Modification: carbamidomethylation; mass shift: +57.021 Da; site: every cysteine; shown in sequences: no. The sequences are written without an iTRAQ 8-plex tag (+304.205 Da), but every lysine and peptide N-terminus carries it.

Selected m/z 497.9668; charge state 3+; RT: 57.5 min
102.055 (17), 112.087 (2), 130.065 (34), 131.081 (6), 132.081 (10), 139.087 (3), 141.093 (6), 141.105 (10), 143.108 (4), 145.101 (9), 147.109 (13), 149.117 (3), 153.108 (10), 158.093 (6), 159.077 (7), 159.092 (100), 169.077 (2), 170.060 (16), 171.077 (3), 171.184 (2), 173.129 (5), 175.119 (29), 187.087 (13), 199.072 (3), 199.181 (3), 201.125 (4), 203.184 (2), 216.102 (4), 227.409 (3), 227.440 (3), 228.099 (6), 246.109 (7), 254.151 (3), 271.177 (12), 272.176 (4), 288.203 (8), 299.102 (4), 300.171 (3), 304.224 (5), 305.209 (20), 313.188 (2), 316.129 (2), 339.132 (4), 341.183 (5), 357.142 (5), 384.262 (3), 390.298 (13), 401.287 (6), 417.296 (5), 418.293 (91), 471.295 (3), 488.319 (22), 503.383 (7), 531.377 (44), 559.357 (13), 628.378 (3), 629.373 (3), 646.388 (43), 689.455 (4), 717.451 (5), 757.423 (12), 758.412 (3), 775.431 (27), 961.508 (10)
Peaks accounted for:
ion	m/z
y1 +R	175.119
y2 +L	288.203
y3 +L	401.287
y4 +S	488.319
y5 +A	559.357
y6 +S	646.388
y7 +E	775.431
y8 +W	961.508
b1 +I	418.293
b2 +L	531.377
y1-NH3	158.093
y2-NH3	271.177
y3-NH3	384.262
y4-NH3	471.295
y6-H2O	628.378
y7-H2O	757.423
y7-NH3	758.412
a1	390.298
a2	503.383
internal SA-CO	131.081
internal SA	159.077
internal SL-CO	173.129
internal SL	201.125
internal SAS-H2O	228.099
internal SAS	246.109
internal LW-CO	272.176
internal LW	300.171
internal WE	316.129
immonium E	102.055
immonium R-NH3	112.087
immonium W	159.092
Match: ILWESASLLR
Estimated probability: 0.99
Chemical formula: C62[13C]7H114N17[15N]O18 | Calculated monoisotopic mass: 1490.8764 Da | Measured neutral mass: 1490.879 Da

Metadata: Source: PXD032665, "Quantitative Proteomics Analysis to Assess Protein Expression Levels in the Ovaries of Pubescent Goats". The sample material stems from Capra hircus. Proteolytic enzyme: trypsin. Recorded on Q Exactive HF.